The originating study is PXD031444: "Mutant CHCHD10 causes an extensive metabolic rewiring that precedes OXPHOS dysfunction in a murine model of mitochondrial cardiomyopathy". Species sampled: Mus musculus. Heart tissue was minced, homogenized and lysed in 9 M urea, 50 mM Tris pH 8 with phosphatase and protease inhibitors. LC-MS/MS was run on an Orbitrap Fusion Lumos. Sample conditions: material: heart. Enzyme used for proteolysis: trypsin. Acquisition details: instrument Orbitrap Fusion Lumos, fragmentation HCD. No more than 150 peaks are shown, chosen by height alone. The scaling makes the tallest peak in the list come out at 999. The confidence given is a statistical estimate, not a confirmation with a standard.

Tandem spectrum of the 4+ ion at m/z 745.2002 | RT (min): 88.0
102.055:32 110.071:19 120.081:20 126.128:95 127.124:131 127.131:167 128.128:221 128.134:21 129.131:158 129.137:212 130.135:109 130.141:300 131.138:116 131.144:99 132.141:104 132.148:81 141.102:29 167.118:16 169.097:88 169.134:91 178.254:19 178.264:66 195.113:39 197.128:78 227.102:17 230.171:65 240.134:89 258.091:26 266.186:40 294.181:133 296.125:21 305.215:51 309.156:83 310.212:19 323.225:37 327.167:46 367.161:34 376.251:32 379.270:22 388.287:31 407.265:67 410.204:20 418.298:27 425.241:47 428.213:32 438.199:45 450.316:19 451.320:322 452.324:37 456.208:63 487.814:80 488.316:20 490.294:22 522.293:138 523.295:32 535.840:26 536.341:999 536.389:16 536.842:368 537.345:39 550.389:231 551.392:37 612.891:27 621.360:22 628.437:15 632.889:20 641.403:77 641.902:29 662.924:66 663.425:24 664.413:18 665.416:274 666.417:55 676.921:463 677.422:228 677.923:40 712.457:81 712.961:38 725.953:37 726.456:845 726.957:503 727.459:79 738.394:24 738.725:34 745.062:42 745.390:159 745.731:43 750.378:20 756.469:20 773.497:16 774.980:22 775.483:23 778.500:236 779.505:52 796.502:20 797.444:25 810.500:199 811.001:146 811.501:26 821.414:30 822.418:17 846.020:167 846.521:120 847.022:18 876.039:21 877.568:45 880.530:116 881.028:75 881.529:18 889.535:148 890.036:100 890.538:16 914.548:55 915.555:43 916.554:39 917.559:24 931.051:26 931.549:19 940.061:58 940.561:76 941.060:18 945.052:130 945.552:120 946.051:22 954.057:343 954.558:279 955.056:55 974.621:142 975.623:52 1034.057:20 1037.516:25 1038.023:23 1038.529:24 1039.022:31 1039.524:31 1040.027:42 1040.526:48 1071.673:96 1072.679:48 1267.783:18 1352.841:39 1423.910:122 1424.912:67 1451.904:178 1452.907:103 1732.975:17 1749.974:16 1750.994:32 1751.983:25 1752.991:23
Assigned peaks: imm(E) at 102.055, tag reporter at 126.128, tag reporter at 127.124, tag reporter at 127.131, tag reporter at 128.128, tag reporter at 128.134, tag reporter at 129.131, tag reporter at 129.137, tag reporter at 130.135, tag reporter at 130.141, tag reporter at 131.138, tag reporter at 131.144, tag reporter at 132.141, tag reporter at 132.148, int. PA-28 at 141.102, int. PP-28 at 167.118, int. PA at 169.097, int. VP-28 at 169.134, int. PP at 195.113, int. VP at 197.128, int. EP at 227.102, int. PAA at 240.134, int. PPV at 294.181, cleaved tag at 305.215, int. PVL at 310.212, int. PAAS at 327.167, b1 at 376.251, int. PPVL at 407.265, int. PVLD at 425.241, y1 at 451.320, y1+i at 452.324, int. PAASE at 456.208, y6^2 at 487.814, y6^2+i at 488.316, int. PPVLD at 522.293, int. PPVLD+i at 523.295, y7^2 at 536.341, y7^2+i at 536.842, y7^2+2i at 537.345, y2 at 550.389, y2+i at 551.392, b9^2 at 612.891, int. PPVLDV at 621.360, b10-17^2 at 632.889, b10^2 at 641.403, b10^2+i at 641.902, y3 at 665.416, y3+i at 666.417, b11^2 at 676.921, b11^2+i at 677.422, b11^2+2i at 677.923, b12^2 at 726.456, b12^2+i at 726.957, b12^2+2i at 727.459, b5-17 at 756.469, b5 at 773.497, b13^2 at 774.980, b13^2+i at 775.483, y4 at 778.500, y4+i at 779.505, b14^2 at 810.500, b14^2+i at 811.001, b14^2+2i at 811.501, b15^2 at 846.020, b15^2+i at 846.521, b15^2+2i at 847.022, y5 at 877.568, b16-18^2 at 880.530, b16-18^2+i at 881.028, b16-18^2+2i at 881.529, b16^2 at 889.535, b16^2+i at 890.036, b16^2+2i at 890.538, b17-18^2 at 945.052, b17-18^2+i at 945.552, b17-18^2+2i at 946.051, b17^2 at 954.057, b17^2+i at 954.558, b17^2+2i at 955.056, y6 at 974.621, y6+i at 975.623, y7 at 1071.673, y7+i at 1072.679, b11 at 1352.841, a12 at 1423.910, a12+i at 1424.912, b12 at 1451.904, b12+i at 1452.907
Match: [+304.2071]-AGALRPLLQGAVPAASEPPVLDVK[+304.2071]
Conf.: 0.99
Mods: a TMTpro tag on the N-terminus and a TMTpro tag on K24
Formula: C123[13C]14H231N31[15N]4O37
Calculated monoisotopic mass: 2976.7621 Da
Error: +3.2 ppm
Cleavages seen: 17 of 23
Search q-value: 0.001
Taxon: Mus musculus